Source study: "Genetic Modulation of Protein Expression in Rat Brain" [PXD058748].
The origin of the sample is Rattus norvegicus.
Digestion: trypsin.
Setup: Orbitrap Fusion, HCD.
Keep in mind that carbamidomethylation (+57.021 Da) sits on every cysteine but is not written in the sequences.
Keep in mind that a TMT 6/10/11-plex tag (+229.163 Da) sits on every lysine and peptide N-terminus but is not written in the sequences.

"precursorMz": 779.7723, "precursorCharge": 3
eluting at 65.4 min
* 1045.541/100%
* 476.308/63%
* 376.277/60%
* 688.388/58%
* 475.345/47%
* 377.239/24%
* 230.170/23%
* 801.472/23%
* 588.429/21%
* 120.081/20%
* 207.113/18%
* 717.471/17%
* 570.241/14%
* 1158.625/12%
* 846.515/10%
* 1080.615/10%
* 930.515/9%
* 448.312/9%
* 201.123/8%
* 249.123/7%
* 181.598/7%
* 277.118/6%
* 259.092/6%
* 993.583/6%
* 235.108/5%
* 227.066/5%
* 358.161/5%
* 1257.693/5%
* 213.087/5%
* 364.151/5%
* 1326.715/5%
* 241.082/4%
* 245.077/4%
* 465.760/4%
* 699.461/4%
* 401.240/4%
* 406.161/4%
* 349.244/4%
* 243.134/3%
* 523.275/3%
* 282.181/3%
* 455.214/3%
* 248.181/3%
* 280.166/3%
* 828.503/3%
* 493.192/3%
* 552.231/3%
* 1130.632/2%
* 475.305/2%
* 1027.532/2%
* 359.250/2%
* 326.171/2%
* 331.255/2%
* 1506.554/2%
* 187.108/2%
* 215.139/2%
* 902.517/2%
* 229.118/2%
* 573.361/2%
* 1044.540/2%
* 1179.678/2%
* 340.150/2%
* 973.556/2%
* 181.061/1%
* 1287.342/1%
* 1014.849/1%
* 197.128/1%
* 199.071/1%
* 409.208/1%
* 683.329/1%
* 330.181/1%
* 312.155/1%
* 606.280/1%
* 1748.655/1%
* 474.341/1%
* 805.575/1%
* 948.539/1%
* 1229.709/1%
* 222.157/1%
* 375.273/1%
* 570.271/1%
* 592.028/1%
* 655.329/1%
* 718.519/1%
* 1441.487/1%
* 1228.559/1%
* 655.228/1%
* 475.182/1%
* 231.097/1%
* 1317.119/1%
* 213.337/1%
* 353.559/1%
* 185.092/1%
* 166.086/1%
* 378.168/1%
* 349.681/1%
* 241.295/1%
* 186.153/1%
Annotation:
y1 +K: 376.277
y2 +V: 475.345
y3 +L: 588.429
y4 +E: 717.471
y5 +E: 846.515
y6 +F: 993.583
y7 +S: 1080.615
y8 +V: 1179.678
b1 +F: 377.239
b2 +V: 476.308
b3 +P: 573.361
b4 +D: 688.388
b5 +L: 801.472
b6 +E: 930.515
b7 +D: 1045.541
b8 +I: 1158.625
b9 +V: 1257.693
y1-NH3: 359.250
y4-H2O: 699.461
y5-H2O: 828.503
b7-H2O: 1027.532
b10-H2O: 1326.715
a1: 349.244
a2: 448.312
a6: 902.517
a8: 1130.632
int PD-CO: 185.092
int VS: 187.108
int VP: 197.128
int DL-CO: 201.123
int SF-CO: 207.113
int PD: 213.087
int LE-CO: 215.139
int ED-H2O: 227.066
int DL: 229.118
int EE-CO: 231.097
int SF: 235.108
int EE-H2O: 241.082
int LE: 243.134
int ED: 245.077
int FE-CO: 249.123
int EE: 259.092
int FE: 277.118
int VPD: 312.155
int PDL: 326.171
int DLE-H2O: 340.150
int DLE: 358.161
int SFE: 364.151
int FEE: 406.161
int PDLE: 455.214
int SFEE: 493.192
int PDLED: 570.241
int PDLEDI: 683.329
Imm-F: 120.081
cleaved tag: 230.170
Call: FVPDLEDIVSFEELVK
Conf.: 0.99
Elemental formula: C104[13C]8H175N19[15N]2O32
Precursor error: +1.3 ppm
Bond coverage: 15 of 15
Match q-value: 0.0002
Precursor neutral mass: 2336.295 Da
Stretches of unproven order: none